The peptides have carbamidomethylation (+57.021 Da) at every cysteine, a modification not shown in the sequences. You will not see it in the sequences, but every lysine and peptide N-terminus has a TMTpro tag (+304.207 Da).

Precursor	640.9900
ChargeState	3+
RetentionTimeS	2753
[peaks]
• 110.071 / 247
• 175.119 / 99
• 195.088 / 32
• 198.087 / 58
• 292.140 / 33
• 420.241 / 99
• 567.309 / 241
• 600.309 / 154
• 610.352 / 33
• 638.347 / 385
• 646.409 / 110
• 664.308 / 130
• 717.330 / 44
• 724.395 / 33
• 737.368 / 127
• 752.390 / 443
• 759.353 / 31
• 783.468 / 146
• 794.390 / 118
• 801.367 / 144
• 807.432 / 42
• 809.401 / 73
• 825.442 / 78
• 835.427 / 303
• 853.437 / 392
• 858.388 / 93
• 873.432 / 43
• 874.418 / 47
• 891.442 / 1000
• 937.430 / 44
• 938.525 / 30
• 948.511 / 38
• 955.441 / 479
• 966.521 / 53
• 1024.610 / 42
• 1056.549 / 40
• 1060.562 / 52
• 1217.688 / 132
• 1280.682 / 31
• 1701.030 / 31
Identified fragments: {"891.442": "y(9)-CH4SO", "955.441": "y(9)", "752.390": "b(4)", "853.437": "b(5)", "638.347": "b(3)", "835.427": "b(5)-H2O", "110.071": "H immonium", "567.309": "b(2)", "600.309": "y(6)-CH4SO", "801.367": "y(7)", "664.308": "y(6)", "737.368": "y(7)-CH4SO", "794.390": "y(8)-CH4SO", "175.119": "y(1)", "420.241": "b(1)", "858.388": "y(8)", "825.442": "a(5)", "966.521": "b(6)", "937.430": "y(9)-H2O", "948.511": "b(6)-H2O", "292.140": "internal PGH", "610.352": "a(3)", "724.395": "a(4)", "195.088": "internal GH", "938.525": "a(6)"}
Best candidate: DFANTIPGHGGIM[Oxidation]DR
Estimated confidence: firm
Modifications: oxidation on M13
Formula: C76[13C]7H130N22[15N]2O26S
Intensity explained: 84%
Cleavages seen: 10 of 14
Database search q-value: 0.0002
Order not shown by the fragments: G10-D14

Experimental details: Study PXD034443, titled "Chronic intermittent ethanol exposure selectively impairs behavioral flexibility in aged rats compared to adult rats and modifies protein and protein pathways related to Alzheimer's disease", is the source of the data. Material from Rattus norvegicus was analysed. Sample details: material: hippocampus; time: aged (70 weeks old at start); tmt mix: ethanol gavage and water gavage rats; fraction: 22. Peptides were generated by digestion with trypsin. Spectra from Q Exactive HF.